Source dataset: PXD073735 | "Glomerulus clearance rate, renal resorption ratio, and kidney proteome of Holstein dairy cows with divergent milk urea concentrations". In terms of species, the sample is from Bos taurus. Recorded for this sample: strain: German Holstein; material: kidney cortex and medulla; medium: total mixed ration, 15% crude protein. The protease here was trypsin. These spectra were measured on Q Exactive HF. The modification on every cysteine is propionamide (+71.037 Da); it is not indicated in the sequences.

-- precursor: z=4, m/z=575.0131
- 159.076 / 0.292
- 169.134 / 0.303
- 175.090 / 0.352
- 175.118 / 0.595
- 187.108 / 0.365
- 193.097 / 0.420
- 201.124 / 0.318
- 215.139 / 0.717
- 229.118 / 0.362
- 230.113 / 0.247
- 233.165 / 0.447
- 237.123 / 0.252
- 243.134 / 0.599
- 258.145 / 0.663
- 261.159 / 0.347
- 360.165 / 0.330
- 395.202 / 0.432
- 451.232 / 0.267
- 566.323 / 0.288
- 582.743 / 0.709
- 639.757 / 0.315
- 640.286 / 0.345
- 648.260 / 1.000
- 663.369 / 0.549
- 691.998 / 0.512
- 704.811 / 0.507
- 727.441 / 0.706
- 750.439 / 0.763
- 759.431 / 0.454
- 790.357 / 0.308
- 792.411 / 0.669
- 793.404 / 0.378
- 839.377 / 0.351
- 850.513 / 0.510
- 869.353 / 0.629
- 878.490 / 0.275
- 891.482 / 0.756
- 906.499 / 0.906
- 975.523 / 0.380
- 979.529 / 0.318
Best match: FLLDGDEVIMTGHCQGDGYR
Match confidence: 90%
PTMs: only the fixed ones | Mass error: -0.9 ppm | Bonds covered: 8 of 19 | Source protein: Fumarylacetoacetase (FAH, A5PKH3) | Protein positions: 383-402 | Residues whose order the peaks leave open: F1-L2, L3-E7, T11-H13, C14-D17, G18-Y19
Fragment ions: 175.118 [y1]; 233.165 [a2]; 261.159 [b2]; 395.202 [y3]; 582.743 [y10++]; 639.757 [y11-NH3++]; 648.260 [y11++]; 704.811 [y12++]; 790.357 [b7]; 869.353 [y7]